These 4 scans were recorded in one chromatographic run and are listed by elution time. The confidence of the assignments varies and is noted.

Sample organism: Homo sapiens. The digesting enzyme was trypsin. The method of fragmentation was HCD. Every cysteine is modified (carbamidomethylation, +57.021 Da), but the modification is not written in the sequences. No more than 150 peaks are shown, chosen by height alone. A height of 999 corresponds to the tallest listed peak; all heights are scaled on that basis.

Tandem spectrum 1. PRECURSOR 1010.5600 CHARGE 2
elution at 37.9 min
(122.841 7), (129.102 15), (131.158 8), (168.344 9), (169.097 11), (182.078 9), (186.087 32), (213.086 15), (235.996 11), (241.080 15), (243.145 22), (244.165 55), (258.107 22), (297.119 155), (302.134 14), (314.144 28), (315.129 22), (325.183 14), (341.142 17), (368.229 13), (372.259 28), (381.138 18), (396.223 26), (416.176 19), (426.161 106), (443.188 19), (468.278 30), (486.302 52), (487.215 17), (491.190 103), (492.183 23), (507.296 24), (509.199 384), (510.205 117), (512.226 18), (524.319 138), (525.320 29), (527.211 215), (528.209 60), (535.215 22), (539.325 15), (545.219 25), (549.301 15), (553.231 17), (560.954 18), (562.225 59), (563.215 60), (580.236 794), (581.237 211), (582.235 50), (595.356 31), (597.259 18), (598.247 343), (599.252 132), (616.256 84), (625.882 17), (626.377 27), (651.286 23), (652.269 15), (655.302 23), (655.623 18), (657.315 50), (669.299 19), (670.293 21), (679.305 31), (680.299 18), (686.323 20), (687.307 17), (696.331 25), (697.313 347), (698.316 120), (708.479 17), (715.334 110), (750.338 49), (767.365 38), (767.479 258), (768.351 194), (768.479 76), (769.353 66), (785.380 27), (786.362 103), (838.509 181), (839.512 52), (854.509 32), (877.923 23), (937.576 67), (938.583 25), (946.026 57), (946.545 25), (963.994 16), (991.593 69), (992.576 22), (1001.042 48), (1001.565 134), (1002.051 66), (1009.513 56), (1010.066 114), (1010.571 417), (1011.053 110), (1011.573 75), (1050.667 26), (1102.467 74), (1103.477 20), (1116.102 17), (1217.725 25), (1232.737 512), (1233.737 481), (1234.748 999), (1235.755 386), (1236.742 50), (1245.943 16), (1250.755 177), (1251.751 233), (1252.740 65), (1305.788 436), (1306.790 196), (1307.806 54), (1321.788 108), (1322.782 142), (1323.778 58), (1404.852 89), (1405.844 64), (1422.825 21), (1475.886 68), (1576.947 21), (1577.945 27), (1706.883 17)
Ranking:
- Q[+0.9840]GQETAVAPSLVAPALNKPK 95%
Matched intensity: 49%
Backbone bonds with an ion: 14 of 19
Source protein: Microtubule-associated protein RP/EB family member 1 (MAPRE1, Q15691)
Fragment annotation: 1234.748 [y12], 1305.788 [y13], 1235.755 [y12 M+1], 697.313 [b7-H2O], 598.247 [b6-H2O], 767.479 [y7], 527.211 [b5-H2O], 1306.790 [y13 M+1], 768.351 [b8-H2O], 838.509 [y8], 297.119 [b3-H2O], 524.319 [internal PALNK], 599.252 [b6-H2O M+1], 698.316 [b7-H2O M+1], 426.161 [b4-H2O], 786.362 [b8], 1404.852 [y14], 616.256 [b6], 768.479 [y7 M+1], 1475.886 [y15], 937.576 [y9], 769.353 [b8-H2O M+1], 1002.051 [prec-NH3²⁺], 1405.844 [y14 M+1], 528.209 [b5-H2O M+1], 946.026 [y19²⁺], 244.165 [y2], 486.302 [y4], 839.512 [y8 M+1], 186.087 [internal GQ], 468.278 [internal PSLVA], 525.320 [internal PALNK M+1], 372.259 [y3], 1577.945 [y16 M+1], 396.223 [internal PALN], 1050.667 [y10], 545.219 [b5], 938.583 [y9 M+1], 1217.725 [y12-NH3], 258.107 [internal QE], 315.129 [b3], 243.145 [internal NK], 1576.947 [y16], 416.176 [internal GQET], 129.102 [y1-H2O], 302.134 [internal ETA], 169.097 [internal AP]

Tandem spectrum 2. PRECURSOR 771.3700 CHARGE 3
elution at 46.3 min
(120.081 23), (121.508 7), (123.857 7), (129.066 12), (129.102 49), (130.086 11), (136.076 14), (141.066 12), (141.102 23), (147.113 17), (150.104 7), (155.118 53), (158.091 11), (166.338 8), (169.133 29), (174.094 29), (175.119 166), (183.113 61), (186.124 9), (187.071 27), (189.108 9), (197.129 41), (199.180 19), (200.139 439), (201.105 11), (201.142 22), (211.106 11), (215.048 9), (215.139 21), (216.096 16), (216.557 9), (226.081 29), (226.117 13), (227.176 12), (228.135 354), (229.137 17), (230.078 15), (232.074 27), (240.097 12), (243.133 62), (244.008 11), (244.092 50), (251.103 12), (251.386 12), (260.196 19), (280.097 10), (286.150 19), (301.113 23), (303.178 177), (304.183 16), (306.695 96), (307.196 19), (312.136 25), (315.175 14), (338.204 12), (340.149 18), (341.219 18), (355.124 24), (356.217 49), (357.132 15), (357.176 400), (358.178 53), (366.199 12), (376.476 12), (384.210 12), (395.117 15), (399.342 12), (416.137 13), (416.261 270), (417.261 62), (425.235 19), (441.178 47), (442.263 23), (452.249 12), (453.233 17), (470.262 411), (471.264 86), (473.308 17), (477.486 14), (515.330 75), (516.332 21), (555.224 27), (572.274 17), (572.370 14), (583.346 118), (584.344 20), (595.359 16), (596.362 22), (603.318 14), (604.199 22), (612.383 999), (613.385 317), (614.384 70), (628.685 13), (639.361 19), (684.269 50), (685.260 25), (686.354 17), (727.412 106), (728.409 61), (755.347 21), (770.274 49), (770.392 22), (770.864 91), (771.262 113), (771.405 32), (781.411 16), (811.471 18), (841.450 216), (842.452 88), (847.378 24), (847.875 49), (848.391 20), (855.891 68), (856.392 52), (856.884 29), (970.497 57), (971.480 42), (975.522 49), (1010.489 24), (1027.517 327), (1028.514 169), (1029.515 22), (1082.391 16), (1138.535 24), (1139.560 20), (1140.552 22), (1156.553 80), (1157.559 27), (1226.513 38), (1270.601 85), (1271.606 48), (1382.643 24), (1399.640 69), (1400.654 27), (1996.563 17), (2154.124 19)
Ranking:
- [+42.0106]-NIELICQENEGENDPVLQR 99%
Matched intensity: 51%
Backbone bonds with an ion: 11 of 18
Source protein: Microtubule-associated protein RP/EB family member 1 (MAPRE1, Q15691)
Fragment annotation: 612.383 [y5], 1027.517 [y9], 613.385 [y5 M+1], 416.261 [y3], 841.450 [y7], 303.178 [y2], 1028.514 [y9 M+1], 175.119 [y1], 727.412 [y6], 306.695 [y5²⁺], 842.452 [y7 M+1], 1270.601 [y11], 1156.553 [prec²⁺], 515.330 [y4], 614.384 [y5 M+2], 1399.640 [y12], 243.133 [internal IE], 417.261 [y3 M+1], 970.497 [y8], 244.092 [internal EN], 356.217 [internal IEL], 1271.606 [y11 M+1], 197.129 [internal PV], 226.081 [internal EN-H2O], 169.133 [internal PV-CO], 1400.654 [y12 M+1], 187.071 [internal EG], 1010.489 [y9-NH3], 301.113 [internal NEG], 1029.515 [y9 M+2], 755.347 [y13-H2O²⁺], 516.332 [y4 M+1], 215.139 [internal IE-CO], 307.196 [y5²⁺ M+1], 286.150 [y2-NH3], 199.180 [internal LI-CO], 341.219 [internal VLQ], 595.359 [y5-NH3], 304.183 [y2 M+1], 216.096 [internal EN-CO], 230.078 [internal ND], 227.176 [internal LI], 129.066 [a1], 158.091 [y1-NH3]

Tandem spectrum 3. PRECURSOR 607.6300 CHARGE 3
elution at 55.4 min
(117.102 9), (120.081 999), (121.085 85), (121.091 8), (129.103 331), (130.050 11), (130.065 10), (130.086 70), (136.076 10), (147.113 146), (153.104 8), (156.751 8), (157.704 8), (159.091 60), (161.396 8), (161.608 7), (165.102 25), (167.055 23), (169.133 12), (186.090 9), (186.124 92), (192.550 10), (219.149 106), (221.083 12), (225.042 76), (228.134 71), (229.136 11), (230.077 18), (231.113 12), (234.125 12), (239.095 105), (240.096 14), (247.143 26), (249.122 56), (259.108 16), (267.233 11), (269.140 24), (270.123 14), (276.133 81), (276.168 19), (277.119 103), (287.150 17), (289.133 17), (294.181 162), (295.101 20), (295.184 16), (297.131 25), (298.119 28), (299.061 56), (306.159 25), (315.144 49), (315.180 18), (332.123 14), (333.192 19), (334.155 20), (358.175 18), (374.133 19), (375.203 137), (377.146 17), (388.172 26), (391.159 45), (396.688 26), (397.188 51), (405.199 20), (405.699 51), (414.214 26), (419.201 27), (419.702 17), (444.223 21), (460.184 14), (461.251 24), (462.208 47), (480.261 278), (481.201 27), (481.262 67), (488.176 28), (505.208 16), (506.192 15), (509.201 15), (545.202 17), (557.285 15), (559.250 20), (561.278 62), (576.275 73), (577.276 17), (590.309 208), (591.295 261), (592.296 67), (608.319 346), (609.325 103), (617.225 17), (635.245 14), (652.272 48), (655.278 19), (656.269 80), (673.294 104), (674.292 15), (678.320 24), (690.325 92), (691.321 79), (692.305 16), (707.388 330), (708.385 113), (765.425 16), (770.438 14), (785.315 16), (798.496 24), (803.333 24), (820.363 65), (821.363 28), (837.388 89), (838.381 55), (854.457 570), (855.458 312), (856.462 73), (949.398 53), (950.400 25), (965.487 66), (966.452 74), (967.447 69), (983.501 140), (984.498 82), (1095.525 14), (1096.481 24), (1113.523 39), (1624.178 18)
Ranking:
- GKFQDNFEFVQWFK with an M+1 precursor 90%
Matched intensity: 73%
Backbone bonds with an ion: 11 of 13
Source protein: Microtubule-associated protein RP/EB family member 1 (MAPRE1, Q15691)
Fragment annotation: 120.081 [immonium F], 854.457 [y6], 129.103 [y1-H2O], 707.388 [y5], 855.458 [y6 M+1], 480.261 [y3], 591.295 [y4-NH3], 590.309 [y4-H2O], 294.181 [y2], 147.113 [y1], 983.501 [y7], 375.203 [internal FVQ], 219.149 [internal FV-CO], 673.294 [b6-NH3], 277.119 [internal FE], 186.124 [b2], 690.325 [b6], 837.388 [b7], 121.085 [immonium F M+1], 984.498 [y7 M+1], 276.133 [internal FQ], 856.462 [y6 M+2], 576.275 [b5], 228.134 [internal VQ], 130.086 [y1-NH3], 592.296 [y4-NH3 M+1], 481.262 [y3 M+1], 965.487 [y7-H2O], 820.363 [b7-NH3], 561.278 [internal FVQW], 159.091 [immonium W], 249.122 [internal FE-CO], 949.398 [b8-NH3], 315.144 [internal QW], 391.159 [internal FQD], 821.363 [b7-NH3 M+1], 419.201 [b7²⁺], 414.214 [internal VQW], 247.143 [internal FV], 950.400 [b8-NH3 M+1], 306.159 [internal WF-CO], 1096.481 [b9-NH3], 461.251 [b4], 444.223 [b4-NH3], 334.155 [internal WF], 559.250 [b5-NH3], 333.192 [b3], 315.180 [b3-H2O], 230.077 [internal DN], 419.702 [b7²⁺ M+1], 577.276 [b5 M+1], 377.146 [internal DNF], 287.150 [internal QW-CO], 295.184 [y2 M+1], 505.208 [internal FQDN], 259.108 [internal FE-H2O], 506.192 [internal DNFE], 674.292 [b6-NH3 M+1], 229.136 [internal VQ M+1]

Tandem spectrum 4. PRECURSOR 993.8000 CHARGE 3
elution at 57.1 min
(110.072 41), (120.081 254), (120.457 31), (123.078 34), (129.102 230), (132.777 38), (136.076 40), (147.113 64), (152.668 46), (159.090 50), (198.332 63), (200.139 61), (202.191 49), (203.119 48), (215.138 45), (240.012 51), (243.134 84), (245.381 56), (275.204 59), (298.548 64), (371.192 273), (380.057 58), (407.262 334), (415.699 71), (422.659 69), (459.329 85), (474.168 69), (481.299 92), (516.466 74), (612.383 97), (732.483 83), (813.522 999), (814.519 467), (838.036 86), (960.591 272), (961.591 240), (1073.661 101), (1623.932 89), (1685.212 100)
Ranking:
- IEQLCSGAAYCQFMDMLFPGSIALKK with an M+1 precursor 55%
- IEQLCSGAAYCQ[+0.9840]FMDMLFPGSIALKK 35%
Either deamidation, or the instrument picked a heavier isotope.
Source protein: Microtubule-associated protein RP/EB family member 1 (MAPRE1, Q15691)
Fragment annotation for the first candidate: 813.522 [y8], 814.519 [y8 M+1], 407.262 [y8²⁺], 371.192 [b3], 960.591 [y9], 120.081 [immonium F], 961.591 [y9 M+1], 129.102 [y1-H2O], 1073.661 [y10], 459.329 [y4], 243.134 [b2], 147.113 [y1], 275.204 [y2], 215.138 [a2], 136.076 [immonium Y]